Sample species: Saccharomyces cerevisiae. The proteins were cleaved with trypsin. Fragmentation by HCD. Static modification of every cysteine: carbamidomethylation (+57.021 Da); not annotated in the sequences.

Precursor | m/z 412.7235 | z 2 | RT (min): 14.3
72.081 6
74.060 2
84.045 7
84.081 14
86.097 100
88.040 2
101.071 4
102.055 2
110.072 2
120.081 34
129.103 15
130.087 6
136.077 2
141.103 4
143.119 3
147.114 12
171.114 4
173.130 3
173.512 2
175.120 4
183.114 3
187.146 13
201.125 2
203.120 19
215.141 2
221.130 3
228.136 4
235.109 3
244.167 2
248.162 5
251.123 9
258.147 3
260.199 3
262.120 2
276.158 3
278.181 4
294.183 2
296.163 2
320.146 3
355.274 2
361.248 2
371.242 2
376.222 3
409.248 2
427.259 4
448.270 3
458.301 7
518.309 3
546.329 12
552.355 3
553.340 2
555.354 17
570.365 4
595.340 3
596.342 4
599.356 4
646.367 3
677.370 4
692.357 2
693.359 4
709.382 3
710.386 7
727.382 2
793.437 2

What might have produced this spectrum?
FMGLGATK
ID confidence: near certain

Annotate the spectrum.
74.060 immonium T, 84.081 immonium K-NH3, 86.097 immonium L/I, 120.081 immonium F, 129.103 y1-H2O+, 130.087 y1-NH3+, 143.119 int(GL-CO), 147.114 y1+, 171.114 int(GL), 228.136 int(GLG), 248.162 y2+, 251.123 a2+, 376.222 y4+, 546.329 y6+, 677.370 y7+

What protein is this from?
Homoaconitase, mitochondrial (LYS4, P49367), residues 67 to 74.

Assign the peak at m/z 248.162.
m/z 248.162 is assigned as y2+, that is, the last 2 residues (TK), charge 1+.

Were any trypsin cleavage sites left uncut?
It has none.

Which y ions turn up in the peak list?
y1, y2, y4, y6 and y7.